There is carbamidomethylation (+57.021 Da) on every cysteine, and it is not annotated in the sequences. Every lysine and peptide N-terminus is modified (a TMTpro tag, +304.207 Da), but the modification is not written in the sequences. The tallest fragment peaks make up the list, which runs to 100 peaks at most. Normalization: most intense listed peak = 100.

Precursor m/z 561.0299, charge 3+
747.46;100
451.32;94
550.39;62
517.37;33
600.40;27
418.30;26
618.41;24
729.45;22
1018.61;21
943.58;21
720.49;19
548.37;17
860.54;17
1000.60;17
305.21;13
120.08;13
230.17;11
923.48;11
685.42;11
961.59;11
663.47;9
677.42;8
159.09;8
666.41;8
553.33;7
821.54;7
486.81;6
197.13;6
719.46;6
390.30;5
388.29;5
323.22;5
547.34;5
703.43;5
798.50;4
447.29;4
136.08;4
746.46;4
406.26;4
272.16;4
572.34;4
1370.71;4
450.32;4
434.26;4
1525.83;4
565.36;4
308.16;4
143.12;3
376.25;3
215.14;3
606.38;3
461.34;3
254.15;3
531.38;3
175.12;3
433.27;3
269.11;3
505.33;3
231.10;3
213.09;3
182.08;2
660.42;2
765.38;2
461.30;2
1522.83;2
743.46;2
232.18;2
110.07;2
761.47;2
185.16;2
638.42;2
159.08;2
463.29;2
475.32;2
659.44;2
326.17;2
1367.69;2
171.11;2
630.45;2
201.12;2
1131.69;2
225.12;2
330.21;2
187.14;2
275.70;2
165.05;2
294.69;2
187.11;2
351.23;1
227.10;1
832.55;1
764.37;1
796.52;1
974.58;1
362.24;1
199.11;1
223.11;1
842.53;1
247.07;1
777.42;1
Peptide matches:
1. LVTELTGLVK 0.99
PTMs: only the fixed ones
Molecular formula: C65[13C]14H139N13[15N]4O21
Calculated mass: 1680.0683 Da
Backbone bonds with an ion: 9 of 9
Protein: Structural maintenance of chromosomes protein 5 (Smc5, Q8CG46)
Matched peaks: 747.46 b4 | 451.32 y1 | 550.39 y2 | 517.37 b2 | 600.40 b3-H2O | 418.30 b1 | 618.41 b3 | 729.45 b4-H2O | 1018.61 b7 | 943.58 b6-H2O | 720.49 y4 | 860.54 b5 | 1000.60 b7-H2O | 305.21 tag ion | 961.59 b6 | 663.47 y3 | 821.54 y5 | 197.13 int(LT-H2O) | 719.46 a4 | 390.30 a1 | 272.16 int(LTG) | 143.12 int(GL-CO) | 215.14 int(LT) | 254.15 int(LTG-H2O) | 231.10 int(TE) | 213.09 int(TE-H2O) | 159.08 int(TG) | 171.11 int(GL) | 201.12 int(VT) | 1131.69 b8 | 187.14 int(LT-CO) | 275.70 y2++ | 832.55 a5 | 842.53 b5-H2O

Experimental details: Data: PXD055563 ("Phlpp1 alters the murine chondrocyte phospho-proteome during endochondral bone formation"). The analysed material came from Mus musculus. Sample details: material: chondrocytes; extract: total protein (unenriched); fraction: 07. Protease: trypsin. Acquisition instrument: Orbitrap Fusion Lumos.